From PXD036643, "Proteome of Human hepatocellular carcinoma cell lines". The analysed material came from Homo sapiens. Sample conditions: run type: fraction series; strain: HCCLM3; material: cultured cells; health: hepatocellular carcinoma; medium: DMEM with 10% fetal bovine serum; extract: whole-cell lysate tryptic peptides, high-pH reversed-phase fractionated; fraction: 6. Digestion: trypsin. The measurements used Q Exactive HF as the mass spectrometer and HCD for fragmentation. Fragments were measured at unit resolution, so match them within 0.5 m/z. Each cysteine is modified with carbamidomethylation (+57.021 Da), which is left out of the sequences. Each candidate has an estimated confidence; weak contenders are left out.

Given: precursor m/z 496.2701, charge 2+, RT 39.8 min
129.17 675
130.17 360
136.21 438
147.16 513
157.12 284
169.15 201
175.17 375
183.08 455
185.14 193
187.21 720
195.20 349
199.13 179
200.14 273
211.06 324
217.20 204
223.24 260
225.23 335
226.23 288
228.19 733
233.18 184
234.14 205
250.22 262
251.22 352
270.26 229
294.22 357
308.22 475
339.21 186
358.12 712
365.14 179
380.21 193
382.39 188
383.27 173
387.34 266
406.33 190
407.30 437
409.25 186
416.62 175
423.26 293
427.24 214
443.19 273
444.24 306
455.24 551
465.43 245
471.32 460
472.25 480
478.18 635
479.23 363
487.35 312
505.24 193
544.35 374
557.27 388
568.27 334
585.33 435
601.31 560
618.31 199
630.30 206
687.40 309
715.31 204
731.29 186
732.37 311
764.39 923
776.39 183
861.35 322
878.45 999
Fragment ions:
m/z 147.16: y1 +K
m/z 294.22: y2 +F
m/z 407.30: y3 +L
m/z 544.35: y4 +H
m/z 601.31: y5 +G
m/z 764.39: y6 +Y
m/z 878.45: y7 +N
m/z 228.19: b2 +IN
m/z 585.33: b5 +YGH
m/z 423.26: b7²⁺ +LF
m/z 129.17: y1-H2O
m/z 200.14: a2
m/z 487.35: precursor-H2O²⁺
m/z 136.21: immonium Y
ID: INYGHLFK - 99%
Molecular formula: C48H70N12O11; Monoisotopic mass: 990.5287 Da; Explained intensity: 33%; Cleavages seen: 7 of 7; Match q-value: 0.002; Precursor neutral mass: 990.526 Da